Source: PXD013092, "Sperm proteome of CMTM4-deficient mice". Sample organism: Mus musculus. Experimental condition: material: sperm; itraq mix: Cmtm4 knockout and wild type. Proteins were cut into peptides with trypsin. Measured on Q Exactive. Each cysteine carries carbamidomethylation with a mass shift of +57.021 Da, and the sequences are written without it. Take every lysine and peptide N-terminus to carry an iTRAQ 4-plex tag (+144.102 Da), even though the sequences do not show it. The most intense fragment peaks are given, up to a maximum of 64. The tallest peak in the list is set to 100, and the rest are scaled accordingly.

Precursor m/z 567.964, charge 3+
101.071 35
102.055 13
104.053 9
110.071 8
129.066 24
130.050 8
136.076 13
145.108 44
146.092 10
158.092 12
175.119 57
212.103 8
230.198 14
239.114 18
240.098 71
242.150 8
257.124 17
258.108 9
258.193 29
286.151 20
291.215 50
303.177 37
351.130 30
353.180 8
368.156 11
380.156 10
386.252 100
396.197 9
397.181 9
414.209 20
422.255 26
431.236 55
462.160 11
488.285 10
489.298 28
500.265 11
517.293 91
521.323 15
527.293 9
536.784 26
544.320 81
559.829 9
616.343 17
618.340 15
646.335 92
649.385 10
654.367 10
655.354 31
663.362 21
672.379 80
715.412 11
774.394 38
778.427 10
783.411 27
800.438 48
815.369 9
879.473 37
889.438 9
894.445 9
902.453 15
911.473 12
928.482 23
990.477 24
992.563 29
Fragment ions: 175.119 y1 +R, 303.177 y2 +Q, 431.236 y3 +Q, 544.320 y4 +L, 672.379 y5 +Q, 800.438 y6 +Q, 258.193 b1 +L, 386.252 b2 +Q, 517.293 b3 +M, 646.335 b4 +E, 774.394 b5 +Q, 902.453 b6 +Q, 158.092 y1-NH3, 286.151 y2-NH3, 414.209 y3-NH3, 527.293 y4-NH3, 655.354 y5-NH3, 783.411 y6-NH3, 911.473 y7-NH3, 500.265 b3-NH3, 230.198 a1, 489.298 a3, 618.340 a4, 240.098 int. EQ-H2O, 242.150 int. QL, 257.124 int. QQ, 258.108 int. EQ, 101.071 imm. Q, 102.055 imm. E, 104.053 imm. M, 145.108 whole tag
Call: LQMEQQQQLQQR 0.99
Modified residues: only the fixed ones
Molecular formula: C67[13C]3H120N23[15N]O23S
Backbone bonds with an ion: 11 of 11
From protein: Mitochondrial import receptor subunit TOM22 homolog (Tomm22, Q9CPQ3)
Position in protein: 106-117
Protein's organism: Mus musculus
Order not fixed by the main ion series: none